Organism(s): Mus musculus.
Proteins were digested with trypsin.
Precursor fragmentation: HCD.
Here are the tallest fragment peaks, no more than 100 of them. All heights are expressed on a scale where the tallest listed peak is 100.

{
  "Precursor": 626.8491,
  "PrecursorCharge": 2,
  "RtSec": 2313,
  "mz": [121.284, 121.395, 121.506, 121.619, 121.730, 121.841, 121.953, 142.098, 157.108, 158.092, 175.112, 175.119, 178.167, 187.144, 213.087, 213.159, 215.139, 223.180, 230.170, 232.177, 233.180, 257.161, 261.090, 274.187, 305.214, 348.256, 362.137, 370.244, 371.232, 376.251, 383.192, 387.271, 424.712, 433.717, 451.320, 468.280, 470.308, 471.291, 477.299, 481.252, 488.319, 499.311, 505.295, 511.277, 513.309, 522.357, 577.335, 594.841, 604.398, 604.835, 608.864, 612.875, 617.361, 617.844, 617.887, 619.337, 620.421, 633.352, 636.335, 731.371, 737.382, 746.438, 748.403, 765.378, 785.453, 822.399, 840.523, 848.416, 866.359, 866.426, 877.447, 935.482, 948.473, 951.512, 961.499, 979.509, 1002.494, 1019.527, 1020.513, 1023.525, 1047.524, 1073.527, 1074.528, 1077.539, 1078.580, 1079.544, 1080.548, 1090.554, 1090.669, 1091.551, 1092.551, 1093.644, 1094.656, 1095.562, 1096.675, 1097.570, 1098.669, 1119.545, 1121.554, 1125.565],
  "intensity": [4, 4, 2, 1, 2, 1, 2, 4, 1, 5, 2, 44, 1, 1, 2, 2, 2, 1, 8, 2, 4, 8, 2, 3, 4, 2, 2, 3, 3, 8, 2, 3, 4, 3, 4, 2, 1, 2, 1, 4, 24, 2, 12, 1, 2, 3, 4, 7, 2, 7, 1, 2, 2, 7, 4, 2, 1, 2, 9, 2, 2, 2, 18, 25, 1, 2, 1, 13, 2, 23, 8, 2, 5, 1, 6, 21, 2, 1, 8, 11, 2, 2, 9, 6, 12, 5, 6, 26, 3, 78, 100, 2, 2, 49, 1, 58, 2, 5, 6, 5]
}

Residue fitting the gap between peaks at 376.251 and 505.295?
Between the peaks lies a gap of 129.044, matching glutamate (E), for which the residue mass is 129.043.

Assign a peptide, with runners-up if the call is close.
{"(+304.21)-AEMETLVR": 0.99}

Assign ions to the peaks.
y1-H2O (157.108); y1-NH3 (158.092); y1 (175.119); y2-NH3 (257.161); y2 (274.187); intact tag (305.214); a1 (348.256); MET internal (362.137); y3-NH3 (370.244); b1 (376.251); y3 (387.271); y4-H2O (470.308); y4-NH3 (471.291); a2 (477.299); y4 (488.319); b2 (505.295); y5 (617.361); precursor-H2O^2 (617.844); b3 (636.335); y6-NH3 (731.371); a4 (737.382); y6 (748.403); b4 (765.378); b5-H2O (848.416); b5 (866.426); y7 (877.447); a6 (951.512); b6-H2O (961.499); b6 (979.509); b7 (1078.580)

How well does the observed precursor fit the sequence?
Against the calculated m/z of 626.8482, the error is +1.5 ppm.

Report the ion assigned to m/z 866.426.
The peak at m/z 866.426 belongs to b5, i.e. the first 5 residues (AEMET), charge 1+.

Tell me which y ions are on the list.
y1, y2, y3, y4, y5, y6 and y7.

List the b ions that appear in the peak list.
b1, b2, b3, b4, b5, b6 and b7.